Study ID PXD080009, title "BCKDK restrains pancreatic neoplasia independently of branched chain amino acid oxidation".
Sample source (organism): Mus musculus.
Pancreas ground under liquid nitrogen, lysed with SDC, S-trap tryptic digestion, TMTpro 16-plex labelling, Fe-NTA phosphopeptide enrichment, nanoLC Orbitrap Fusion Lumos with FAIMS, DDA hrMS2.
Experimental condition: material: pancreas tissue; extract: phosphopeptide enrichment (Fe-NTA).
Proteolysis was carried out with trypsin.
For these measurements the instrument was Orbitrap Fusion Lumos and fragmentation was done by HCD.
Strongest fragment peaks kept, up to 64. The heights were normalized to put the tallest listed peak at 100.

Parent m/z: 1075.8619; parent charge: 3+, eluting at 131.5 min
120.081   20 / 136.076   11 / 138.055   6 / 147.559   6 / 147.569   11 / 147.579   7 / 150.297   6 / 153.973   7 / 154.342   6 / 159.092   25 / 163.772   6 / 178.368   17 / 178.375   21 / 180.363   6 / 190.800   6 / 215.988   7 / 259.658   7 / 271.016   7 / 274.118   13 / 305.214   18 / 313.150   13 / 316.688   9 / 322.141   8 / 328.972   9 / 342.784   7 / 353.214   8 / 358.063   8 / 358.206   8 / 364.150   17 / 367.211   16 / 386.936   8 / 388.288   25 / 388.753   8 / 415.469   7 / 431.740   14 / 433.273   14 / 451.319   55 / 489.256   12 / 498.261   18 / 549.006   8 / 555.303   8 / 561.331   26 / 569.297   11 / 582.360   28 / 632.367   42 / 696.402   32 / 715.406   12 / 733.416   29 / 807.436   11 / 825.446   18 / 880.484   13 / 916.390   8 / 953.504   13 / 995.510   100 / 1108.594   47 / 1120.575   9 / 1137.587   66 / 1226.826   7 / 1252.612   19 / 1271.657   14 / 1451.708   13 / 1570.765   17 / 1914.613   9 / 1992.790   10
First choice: [TMTpro]-GAQATFDIYTESWAQDPSQENMK[TMTpro] (very high, 99%)
Precursor mass error: +1.8 ppm; Share of listed intensity explained: 67%; Backbone bonds with an ion: 16 of 22; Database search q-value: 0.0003; Measured neutral mass: 3224.564 Da; Stretches of unproven order: G1-A2, T10-W13, A14-Q15, P17-S18
Peaks accounted for: 451.32: y1 | 582.36: y2 | 696.40: y3 | 825.45: y4 | 953.50: y5 | 1137.59: y7 | 569.30: y7²⁺ | 1252.61: y8 | 1451.71: y10 | 433.27: b2 | 561.33: b3 | 632.37: b4 | 733.42: b5 | 880.48: b6 | 995.51: b7 | 1108.59: b8 | 1271.66: b9 | 807.44: y4-H2O | 715.41: b5-H2O | 1570.77: b12-H2O | 274.12: int SW | 313.15: int PSQ | 364.15: int TFD | 120.08: F immonium | 136.08: Y immonium | 159.09: W immonium | 305.21: tag ion